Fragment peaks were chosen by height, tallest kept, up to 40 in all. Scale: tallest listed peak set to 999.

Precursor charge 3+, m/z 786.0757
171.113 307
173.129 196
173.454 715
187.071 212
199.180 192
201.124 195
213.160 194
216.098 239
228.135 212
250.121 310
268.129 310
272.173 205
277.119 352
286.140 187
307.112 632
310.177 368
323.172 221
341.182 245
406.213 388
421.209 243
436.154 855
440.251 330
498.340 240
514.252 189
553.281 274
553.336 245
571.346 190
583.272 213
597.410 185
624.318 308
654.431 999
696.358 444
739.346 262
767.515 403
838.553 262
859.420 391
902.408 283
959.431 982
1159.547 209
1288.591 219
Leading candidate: GLTSVIIPSTVESIGYDAFGVCK 0.99
Mods: none | Elemental formula: C106H170N24O34S | Calculated mass: 2355.2032 Da | Matched intensity: 41% | Bond coverage: 11 of 22 | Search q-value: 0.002 | Source protein: Leucine-rich repeat domain-containing protein (HMPREF0397_0753, D5RC18) | Organism: Fusobacterium nucleatum | Observed mass: 2355.205 Da | Stretches of unproven order: G1-L2, T3-I6, I7-V11, S13-I14, G20-V21, C22-K23
Identified fragments:
* 171.11 = b2
* 250.12 = y2
* 268.13 = int. PST-18
* 286.14 = int. PST
* 341.18 = b4-18
* 406.21 = y4
* 421.21 = int. SIGY
* 440.25 = b5-18
* 514.25 = int. PSTVE
* 553.28 = y5
* 553.34 = b6-18
* 571.35 = b6
* 624.32 = y6
* 739.35 = y7
* 902.41 = y8
* 959.43 = y9
* 1159.55 = y11
* 1288.59 = y12

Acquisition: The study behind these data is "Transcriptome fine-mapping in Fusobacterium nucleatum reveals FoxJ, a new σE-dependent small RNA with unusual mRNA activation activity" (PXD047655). Organism of origin: Fusobacterium nucleatum subsp. nucleatum ATCC 23726. Conditions of this sample: strain: ATCC 23726; material: cells; genome: NZ_CP028109.1. The protease here was trypsin. Precursors were fragmented using HCD; instrument: Orbitrap Fusion.